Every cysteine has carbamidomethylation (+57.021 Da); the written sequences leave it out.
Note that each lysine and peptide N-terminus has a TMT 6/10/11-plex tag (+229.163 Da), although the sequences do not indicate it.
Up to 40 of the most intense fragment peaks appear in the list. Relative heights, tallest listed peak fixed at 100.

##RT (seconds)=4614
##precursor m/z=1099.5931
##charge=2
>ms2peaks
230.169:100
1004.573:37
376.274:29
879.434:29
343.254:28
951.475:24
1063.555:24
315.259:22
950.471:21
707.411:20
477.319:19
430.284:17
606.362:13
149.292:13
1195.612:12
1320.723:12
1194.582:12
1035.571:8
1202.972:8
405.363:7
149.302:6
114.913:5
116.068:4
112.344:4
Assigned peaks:
- y1 +K, 376.274
- y2 +T, 477.319
- y3 +E, 606.362
- y4 +T, 707.411
- y7 +PSL, 1004.573
- b1 +I, 343.254
- b2 +S, 430.284
- b6, 879.434
- b7 +A, 950.471
- b8 +L, 1063.555
- b9 +M, 1194.582
- a1, 315.259
- cleaved tag, 230.169
- b7 13C, 951.475
Leading candidate: ISYGNDALMPSLTETK
Chance of being right: 99%
Elemental formula: C91[13C]8H162N20[15N]2O31S; Monoisotopic mass: 2197.1706 Da; Mass error: +0.5 ppm; Backbone bonds with an ion: 10 of 15; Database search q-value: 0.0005

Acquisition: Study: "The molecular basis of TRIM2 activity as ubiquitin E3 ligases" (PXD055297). Species in the dataset: Homo sapiens and Mus musculus. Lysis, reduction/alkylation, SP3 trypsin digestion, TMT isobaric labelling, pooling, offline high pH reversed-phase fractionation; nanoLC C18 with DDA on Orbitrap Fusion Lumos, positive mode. Experimental condition: method: TMT isobaric labelling, high pH reversed-phase fractionation, nanoLC-MS/MS DDA; fraction: fraction 3. Proteolysis: trypsin. The fragmentation method was HCD.